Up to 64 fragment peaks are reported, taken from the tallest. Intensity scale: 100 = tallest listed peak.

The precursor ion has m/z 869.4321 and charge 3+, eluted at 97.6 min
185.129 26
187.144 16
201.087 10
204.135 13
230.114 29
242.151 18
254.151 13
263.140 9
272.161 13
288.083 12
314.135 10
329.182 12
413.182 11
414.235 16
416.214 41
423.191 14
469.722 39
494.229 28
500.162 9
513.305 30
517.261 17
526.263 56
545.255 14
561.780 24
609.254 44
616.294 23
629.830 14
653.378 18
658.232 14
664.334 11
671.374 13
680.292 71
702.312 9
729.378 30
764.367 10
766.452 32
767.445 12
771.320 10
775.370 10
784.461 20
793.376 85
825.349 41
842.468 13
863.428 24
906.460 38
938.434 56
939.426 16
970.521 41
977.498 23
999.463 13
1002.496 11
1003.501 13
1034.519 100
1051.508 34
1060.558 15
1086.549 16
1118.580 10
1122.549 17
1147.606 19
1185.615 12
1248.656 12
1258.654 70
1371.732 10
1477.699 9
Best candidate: LGTLPSGPFTDVAAEVSTAQFTPDGK 90%
Molecular formula: C116H180N28O40
Share of listed intensity explained: 17%
Backbone bonds with an ion: 9 of 25
Source protein: Adventurous gliding motility protein AglU (aglU, Q1D806)
Protein positions: 193-218
Species: Myxococcus xanthus
Residues the ladder does not order: L1-T3, L4-D11, A13-V16, S17-T18, A19-Q20, P23-D24, G25-K26
Interpreted peaks:
204.135,y(2)
254.151,b(3)-H2O
272.161,b(3)
416.214,y(4)
517.261,y(5)
526.263,y(10)²⁺
664.334,y(6)
775.370,y(7)-NH3
863.428,y(8)
1051.508,y(10)
1086.549,b(11)
1185.615,b(12)

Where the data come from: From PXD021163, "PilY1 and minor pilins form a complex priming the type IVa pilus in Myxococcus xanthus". The sample is from Myxococcus xanthus DK 1622. The sample: strain: DK1622 derivative. Proteins were cut into peptides with trypsin. MS/MS acquired on Q Exactive.